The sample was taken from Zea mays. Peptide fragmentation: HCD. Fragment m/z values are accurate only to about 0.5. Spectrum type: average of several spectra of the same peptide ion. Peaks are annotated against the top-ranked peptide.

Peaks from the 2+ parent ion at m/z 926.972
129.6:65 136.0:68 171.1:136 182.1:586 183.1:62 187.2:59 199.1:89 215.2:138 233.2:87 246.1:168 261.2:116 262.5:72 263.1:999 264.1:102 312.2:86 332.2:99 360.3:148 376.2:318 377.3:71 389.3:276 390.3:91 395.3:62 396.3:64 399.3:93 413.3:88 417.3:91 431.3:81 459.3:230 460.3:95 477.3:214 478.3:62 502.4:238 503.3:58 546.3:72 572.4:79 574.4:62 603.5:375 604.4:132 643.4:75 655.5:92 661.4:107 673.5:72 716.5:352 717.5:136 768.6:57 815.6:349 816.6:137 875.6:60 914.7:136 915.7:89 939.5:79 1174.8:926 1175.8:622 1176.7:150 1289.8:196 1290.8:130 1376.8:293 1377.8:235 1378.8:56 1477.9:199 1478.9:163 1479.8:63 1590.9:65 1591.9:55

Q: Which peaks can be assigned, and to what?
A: 332.2 = y3 +GQK; 389.3 = y4 +G; 502.4 = y5 +L; 603.5 = y6 +T; 716.5 = y7 +L; 815.6 = y8 +V; 914.7 = y9 +V; 1174.8 = y11 +PY; 1289.8 = y12 +D; 1376.8 = y13 +S; 1477.9 = y14 +T; 1590.9 = y15 +L; 263.1 = b2 +DM[Oxidation]; 376.2 = b3 +L; 477.3 = b4 +T; 939.5 = b8; 399.3 = y8-18^2+; 246.1 = b2-17; 459.3 = b4-18; 546.3 = b5-18; 661.4 = b6-18; 136.0 = Y immonium; 377.3 = b3 isotope; 390.3 = y4 isotope; 460.3 = b4-18 isotope; 478.3 = b4 isotope; 503.3 = y5 isotope; 604.4 = y6 isotope; 717.5 = y7 isotope; 816.6 = y8 isotope; 915.7 = y9 isotope; 1175.8 = y11 isotope; 1290.8 = y12 isotope; 1377.8 = y13 isotope; 1478.9 = y14 isotope; 1591.9 = y15 isotope

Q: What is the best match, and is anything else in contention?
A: DM[Oxidation]LTSDPYVVLTLGGQK
Estimated confidence: 99%
Other contenders: n/a

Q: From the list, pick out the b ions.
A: b2, b3, b4 and b8.

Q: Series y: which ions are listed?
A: y3, y4, y5, y6, y7, y8, y9, y11, y12, y13, y14 and y15.

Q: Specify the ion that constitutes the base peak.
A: Ion b2 is the peak at m/z 263.1: the first 2 residues (DM), charge 1+.

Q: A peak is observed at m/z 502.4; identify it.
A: m/z 502.4 is assigned as y5, that is, the last 5 residues (LGGQK), charge 1+.